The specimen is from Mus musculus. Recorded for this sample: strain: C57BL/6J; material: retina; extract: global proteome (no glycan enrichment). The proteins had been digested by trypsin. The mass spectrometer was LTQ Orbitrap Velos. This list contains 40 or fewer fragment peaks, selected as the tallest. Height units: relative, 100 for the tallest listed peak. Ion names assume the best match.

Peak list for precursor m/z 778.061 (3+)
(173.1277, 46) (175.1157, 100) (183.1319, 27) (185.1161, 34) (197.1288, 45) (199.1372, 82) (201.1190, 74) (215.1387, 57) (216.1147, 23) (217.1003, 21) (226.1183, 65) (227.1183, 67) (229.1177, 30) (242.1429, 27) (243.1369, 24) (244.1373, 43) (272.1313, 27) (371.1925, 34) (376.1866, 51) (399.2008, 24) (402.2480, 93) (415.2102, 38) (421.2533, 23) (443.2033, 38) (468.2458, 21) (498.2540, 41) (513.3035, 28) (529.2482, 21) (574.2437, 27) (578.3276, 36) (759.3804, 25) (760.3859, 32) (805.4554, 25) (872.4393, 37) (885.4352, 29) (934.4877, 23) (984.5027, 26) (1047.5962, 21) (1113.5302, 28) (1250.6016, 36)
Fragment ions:
- 175.1157: y1
- 215.1387: a2
- 243.1369: b2
- 885.4352: y7
- 984.5027: y8
- 1113.5302: y9
- 1250.6016: y10
Top hit: ELPEVTNSVLHEVNSWVSHR
Estimated probability: 90%
Mods: none
Calculated mass: 2331.1608 Da
Matched intensity: 19%
From protein: Monoglyceride lipase (Mgll, O35678)
Residues: 274-293
Observed mass: 2331.161 Da